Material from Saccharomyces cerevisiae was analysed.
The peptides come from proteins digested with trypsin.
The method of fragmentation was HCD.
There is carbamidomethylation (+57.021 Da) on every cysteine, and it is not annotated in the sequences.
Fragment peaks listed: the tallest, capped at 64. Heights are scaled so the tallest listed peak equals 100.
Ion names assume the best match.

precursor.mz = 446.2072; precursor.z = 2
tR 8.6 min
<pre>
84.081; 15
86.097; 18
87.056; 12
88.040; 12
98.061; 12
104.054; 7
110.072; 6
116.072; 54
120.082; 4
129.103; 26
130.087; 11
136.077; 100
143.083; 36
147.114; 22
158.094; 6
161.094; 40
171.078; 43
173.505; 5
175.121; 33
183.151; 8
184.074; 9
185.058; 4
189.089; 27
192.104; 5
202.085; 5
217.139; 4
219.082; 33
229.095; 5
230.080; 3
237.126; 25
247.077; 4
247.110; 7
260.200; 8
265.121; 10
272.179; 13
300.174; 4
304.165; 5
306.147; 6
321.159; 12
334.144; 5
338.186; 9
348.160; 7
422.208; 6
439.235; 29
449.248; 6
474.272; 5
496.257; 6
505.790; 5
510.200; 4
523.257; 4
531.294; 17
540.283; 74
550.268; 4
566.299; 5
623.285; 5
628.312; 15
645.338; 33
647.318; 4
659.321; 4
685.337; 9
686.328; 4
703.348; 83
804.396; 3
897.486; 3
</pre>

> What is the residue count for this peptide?
Residue count: 8.

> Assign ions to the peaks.
y1 +R 175.121 | y2 +E 304.165 | y4 +GI 474.272 | y5 +G 531.294 | y6 +N 645.338 | b2 +DM 247.077 | y1-NH3 158.094 | y6-NH3 628.312 | a1 88.040 | a2 219.082 | imm L/I 86.097 | imm N 87.056 | imm M 104.054

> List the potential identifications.
DMNGGIER [confident]
Further peaks fit a co-eluting peptide: STYTTYR, 2+, precursor 446.22. Ions: b2 189.089 | y2 338.186 | y3 439.235 | y4 540.283 | y5 703.348 | y6 804.396